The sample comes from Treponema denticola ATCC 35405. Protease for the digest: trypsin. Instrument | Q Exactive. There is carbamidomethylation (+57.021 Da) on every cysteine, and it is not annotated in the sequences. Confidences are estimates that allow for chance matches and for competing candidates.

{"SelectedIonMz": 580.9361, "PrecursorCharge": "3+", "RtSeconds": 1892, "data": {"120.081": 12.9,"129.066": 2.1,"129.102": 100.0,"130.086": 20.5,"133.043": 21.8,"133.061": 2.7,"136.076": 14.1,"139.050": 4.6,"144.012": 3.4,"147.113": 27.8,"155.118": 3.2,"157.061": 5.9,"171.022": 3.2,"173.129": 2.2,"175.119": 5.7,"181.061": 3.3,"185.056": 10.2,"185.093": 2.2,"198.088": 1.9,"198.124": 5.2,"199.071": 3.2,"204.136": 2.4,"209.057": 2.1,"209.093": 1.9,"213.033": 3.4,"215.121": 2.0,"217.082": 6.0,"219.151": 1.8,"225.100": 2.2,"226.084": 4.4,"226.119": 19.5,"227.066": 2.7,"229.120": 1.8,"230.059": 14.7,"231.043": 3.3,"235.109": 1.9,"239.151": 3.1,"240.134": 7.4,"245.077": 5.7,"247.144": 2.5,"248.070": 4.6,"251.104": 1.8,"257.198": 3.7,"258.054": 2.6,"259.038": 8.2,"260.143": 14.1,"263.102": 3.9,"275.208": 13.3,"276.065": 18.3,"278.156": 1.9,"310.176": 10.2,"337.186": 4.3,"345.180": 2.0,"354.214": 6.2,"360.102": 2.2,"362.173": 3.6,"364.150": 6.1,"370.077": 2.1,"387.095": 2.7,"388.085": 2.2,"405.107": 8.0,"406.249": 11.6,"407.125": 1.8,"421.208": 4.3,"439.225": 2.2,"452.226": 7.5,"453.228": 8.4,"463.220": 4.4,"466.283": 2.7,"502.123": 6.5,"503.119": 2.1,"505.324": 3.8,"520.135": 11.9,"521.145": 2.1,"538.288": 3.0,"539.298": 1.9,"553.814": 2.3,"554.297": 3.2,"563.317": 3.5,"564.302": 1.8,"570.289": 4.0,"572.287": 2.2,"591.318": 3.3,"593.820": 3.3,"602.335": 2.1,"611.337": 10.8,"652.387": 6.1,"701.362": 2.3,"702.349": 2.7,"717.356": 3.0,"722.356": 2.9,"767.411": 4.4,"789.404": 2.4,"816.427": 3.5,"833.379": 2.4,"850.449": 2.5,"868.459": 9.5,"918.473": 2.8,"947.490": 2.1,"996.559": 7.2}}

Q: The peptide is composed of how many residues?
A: Residue count: 14.

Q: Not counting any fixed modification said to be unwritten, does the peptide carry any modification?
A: No, nothing to report.

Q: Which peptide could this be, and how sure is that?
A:
1. CDEDPQKTDFVMKK - very strong, 99%

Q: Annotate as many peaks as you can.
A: 120.081 -> imm F, 129.102 -> y1-H2O, 130.086 -> y1-NH3, 133.043 -> a1, 147.113 -> y1, 248.070 -> a2, 257.198 -> y2-H2O, 258.054 -> b2-H2O, 275.208 -> y2, 276.065 -> b2, 354.214 -> internal PQK, 360.102 -> internal DED, 362.173 -> internal DFV, 364.150 -> internal TDF, 387.095 -> b3-H2O, 405.107 -> b3, 406.249 -> y3, 463.220 -> internal TDFV, 502.123 -> b4-H2O, 520.135 -> b4, 554.297 -> y9-NH3 2+, 570.289 -> internal PQKTD, 602.335 -> y10-H2O 2+, 611.337 -> y10 2+, 652.387 -> y5, 717.356 -> internal PQKTDF, 767.411 -> y6, 850.449 -> y7-H2O, 868.459 -> y7, 996.559 -> y8

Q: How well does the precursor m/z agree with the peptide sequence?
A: That is an error of +0.4 ppm, since the calculated m/z is 580.9359.

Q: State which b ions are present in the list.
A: b2, b3 and b4.

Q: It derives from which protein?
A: Lipoprotein (TDE_0325, Q73QW8), residues 91 to 104.

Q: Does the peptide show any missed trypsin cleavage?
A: 2 altogether: after K7 and K13.